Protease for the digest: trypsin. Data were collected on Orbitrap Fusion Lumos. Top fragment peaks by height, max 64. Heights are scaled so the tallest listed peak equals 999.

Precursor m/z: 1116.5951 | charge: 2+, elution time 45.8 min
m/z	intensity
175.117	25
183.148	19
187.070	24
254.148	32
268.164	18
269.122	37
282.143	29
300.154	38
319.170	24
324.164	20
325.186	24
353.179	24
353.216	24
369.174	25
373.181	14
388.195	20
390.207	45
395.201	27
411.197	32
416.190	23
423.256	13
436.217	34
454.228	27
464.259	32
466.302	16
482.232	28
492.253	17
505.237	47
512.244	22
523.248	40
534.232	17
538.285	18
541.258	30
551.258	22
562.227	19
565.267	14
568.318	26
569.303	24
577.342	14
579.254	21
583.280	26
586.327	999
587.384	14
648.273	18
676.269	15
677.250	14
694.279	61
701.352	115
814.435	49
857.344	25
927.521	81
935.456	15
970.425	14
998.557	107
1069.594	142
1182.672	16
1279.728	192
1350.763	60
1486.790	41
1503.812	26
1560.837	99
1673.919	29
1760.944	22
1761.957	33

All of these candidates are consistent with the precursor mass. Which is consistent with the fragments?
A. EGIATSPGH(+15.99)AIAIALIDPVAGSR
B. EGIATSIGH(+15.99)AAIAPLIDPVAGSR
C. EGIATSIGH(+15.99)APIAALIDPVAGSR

EGIATSIGH(+15.99)APIAALIDPVAGSR (C). Totals of matched b and y ions: 13 for A, 16 for B and 18 for C.

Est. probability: 90%
Labelled peaks: y1 175.117; y3 319.170; y4 390.207; y6 586.327; y7 701.352; y8 814.435; y9 927.521; y10 998.557; y11 1069.594; y12 1182.672; y13 1279.728; y14 1350.763; y15 1503.812; y16 1560.837; y17 1673.919; y18 1760.944; b2 187.070; b3 300.154; y4-NH3 373.181; y6-H2O 568.318; y6-NH3 569.303; y15-NH3 1486.790; b3-H2O 282.143; b4-H2O 353.179; b5-H2O 454.228; b6-H2O 541.258; b10-H2O 935.456; int. PVA 268.164; int. IGH(+15.99) 324.164; int. PVAG 325.186; int. APIA 353.216; int. IGH(+15.99)A 395.201; int. SIGH(+15.99) 411.197; int. PIAAL 466.302; y18 isotope 1761.957